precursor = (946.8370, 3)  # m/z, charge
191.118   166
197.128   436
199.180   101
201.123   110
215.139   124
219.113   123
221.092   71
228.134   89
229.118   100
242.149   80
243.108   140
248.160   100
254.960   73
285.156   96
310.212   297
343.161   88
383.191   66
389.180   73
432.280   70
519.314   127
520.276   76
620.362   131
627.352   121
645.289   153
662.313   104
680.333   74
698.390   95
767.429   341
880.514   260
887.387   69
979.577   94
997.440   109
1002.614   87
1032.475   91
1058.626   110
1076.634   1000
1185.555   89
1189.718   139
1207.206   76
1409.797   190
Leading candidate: AFTDNLQNQLGNIGYIPVIFTSALTK
Assignment confidence: confident, 99%
PTMs: none; Chemical formula: C130H204N32O39; Calculated monoisotopic mass: 2837.4963 Da; Error: -2.5 ppm; Explained intensity: 80%; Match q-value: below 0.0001; From protein: GTPase Der (der, Q8KBK3); Position in protein: 310-335; Neutral mass: 2837.489 Da
Peak labels: 248.160 -> y2 | 432.280 -> y4 | 519.314 -> y5 | 620.362 -> y6 | 767.429 -> y7 | 880.514 -> y8 | 979.577 -> y9 | 1076.634 -> y10 | 1189.718 -> y11 | 1409.797 -> y13 | 219.113 -> b2 | 662.313 -> b6 | 1032.475 -> b9 | 1058.626 -> y10-H2O | 645.289 -> b6-NH3 | 887.387 -> b8-NH3 | 1185.555 -> b11-NH3 | 191.118 -> a2 | 197.128 -> int PV | 215.139 -> int LT | 221.092 -> int GY | 228.134 -> int NL | 242.149 -> int LQ | 243.108 -> int QN | 285.156 -> int LGN | 310.212 -> int IPV | 343.161 -> int DNL

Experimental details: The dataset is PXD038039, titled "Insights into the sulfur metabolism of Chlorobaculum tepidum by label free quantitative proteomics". The origin of the sample is Chlorobaculum tepidum TLS. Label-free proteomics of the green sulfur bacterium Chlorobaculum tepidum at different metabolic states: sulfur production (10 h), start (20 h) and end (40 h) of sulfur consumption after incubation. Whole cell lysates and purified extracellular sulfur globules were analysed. Experimental condition: material: whole cell lysate; time: 20 hours post incubation. Digestion was done with trypsin. Fragmentation | HCD.